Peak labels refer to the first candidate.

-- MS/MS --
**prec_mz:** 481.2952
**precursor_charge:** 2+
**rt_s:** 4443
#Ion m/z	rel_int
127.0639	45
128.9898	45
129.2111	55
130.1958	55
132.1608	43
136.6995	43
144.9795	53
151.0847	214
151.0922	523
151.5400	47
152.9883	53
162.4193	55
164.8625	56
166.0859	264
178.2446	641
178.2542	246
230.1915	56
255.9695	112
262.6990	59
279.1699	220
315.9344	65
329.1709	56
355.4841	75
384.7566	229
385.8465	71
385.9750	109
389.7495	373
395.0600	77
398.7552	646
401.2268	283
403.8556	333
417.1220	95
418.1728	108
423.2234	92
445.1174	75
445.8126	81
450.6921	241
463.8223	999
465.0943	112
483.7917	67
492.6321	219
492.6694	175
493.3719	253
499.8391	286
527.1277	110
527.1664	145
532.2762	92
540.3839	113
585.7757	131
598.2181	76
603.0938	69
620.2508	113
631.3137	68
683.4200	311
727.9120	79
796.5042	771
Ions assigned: 796.5042 [b8] | 398.7552 [b8^2] | 389.7495 [b8-H2O^2] | 683.4200 [b7] | 166.0859 [y1] | 279.1699 [y2] | 423.2234 [y4]
Top candidate: LLVGRGSIF [very weak] / LLTQARLF [very weak]
More than one sequence is compatible with the scan.

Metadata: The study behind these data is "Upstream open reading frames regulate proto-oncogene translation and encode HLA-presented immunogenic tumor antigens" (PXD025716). Sample source (organism): Homo sapiens. The sample: material: CD34-enriched hematopoietic progenitor cells from mobilized blood; clinical group: benign (no hematological malignancy); extract: HLA class I peptides (W6/32 immunoaffinity); method: nano-LC-MS/MS, Orbitrap Fusion Lumos, CID, positive. The peptides were not produced by a protease digestion step. MS/MS fragmentation: CID.